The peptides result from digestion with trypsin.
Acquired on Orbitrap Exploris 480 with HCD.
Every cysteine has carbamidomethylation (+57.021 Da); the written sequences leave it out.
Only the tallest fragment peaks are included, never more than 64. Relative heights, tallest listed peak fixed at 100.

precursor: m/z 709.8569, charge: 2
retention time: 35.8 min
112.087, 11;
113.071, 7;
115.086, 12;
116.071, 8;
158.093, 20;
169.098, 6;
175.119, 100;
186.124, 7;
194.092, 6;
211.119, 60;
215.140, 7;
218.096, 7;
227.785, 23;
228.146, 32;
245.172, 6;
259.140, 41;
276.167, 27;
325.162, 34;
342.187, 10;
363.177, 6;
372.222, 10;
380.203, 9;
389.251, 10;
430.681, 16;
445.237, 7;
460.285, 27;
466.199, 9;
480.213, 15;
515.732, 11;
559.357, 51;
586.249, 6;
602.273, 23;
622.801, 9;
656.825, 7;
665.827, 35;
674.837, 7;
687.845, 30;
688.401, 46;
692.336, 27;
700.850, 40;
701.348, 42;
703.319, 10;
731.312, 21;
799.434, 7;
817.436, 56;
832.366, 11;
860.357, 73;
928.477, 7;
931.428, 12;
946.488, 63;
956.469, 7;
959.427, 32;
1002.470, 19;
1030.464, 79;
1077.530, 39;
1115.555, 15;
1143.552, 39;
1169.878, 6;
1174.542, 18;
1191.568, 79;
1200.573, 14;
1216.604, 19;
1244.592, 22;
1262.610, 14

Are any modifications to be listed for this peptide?
The answer is no.

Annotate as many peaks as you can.
- y1+ +R, 175.119
- y2+ +T, 276.167
- y3+ +I, 389.251
- y4+ +A, 460.285
- y5+ +V, 559.357
- y6+ +E, 688.401
- y7+ +E, 817.436
- y8+ +E, 946.488
- y9+ +M, 1077.530
- y10+ +N, 1191.568
- b2+ +AR, 228.146
- b3+ +N, 342.187
- b5+ +ME, 602.273
- b6+ +E, 731.312
- b7+ +E, 860.357
- b7++, 430.681
- b8+ +V, 959.427
- b8++, 480.213
- b9+ +A, 1030.464
- b9++, 515.732
- b10+ +I, 1143.552
- b11+ +T, 1244.592
- b11++, 622.801
- y1-NH3+, 158.093
- y2-NH3+, 259.140
- y3-NH3+, 372.222
- y7-H2O+, 799.434
- y8-H2O+, 928.477
- y10-NH3+, 1174.542
- y11-NH3++, 665.827
- b2-NH3+, 211.119
- b3-NH3+, 325.162
- a6+, 703.319
- a7+, 832.366
- a8+, 931.428
- a9+, 1002.470
- a10+, 1115.555
- a11+, 1216.604
- p-H2O++, 700.850
- p-NH3++, 701.348
- internal IT, 215.140
- imm R-NH3, 112.087

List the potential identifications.
ARNMEEEVAITR
Match probability: 0.99

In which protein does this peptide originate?
2-oxoglutarate dehydrogenase complex component E1 (Ogdh, Q60597), residues 918 to 929.

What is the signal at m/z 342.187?
The annotation at m/z 342.187 is b3+, which stands for the first 3 residues (ARN), charge 1+.

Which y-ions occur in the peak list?
y1, y2, y3, y4, y5, y6, y7, y8, y9 and y10.

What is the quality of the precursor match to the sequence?
That is an error of +0.6 ppm, since the calculated m/z is 709.8565.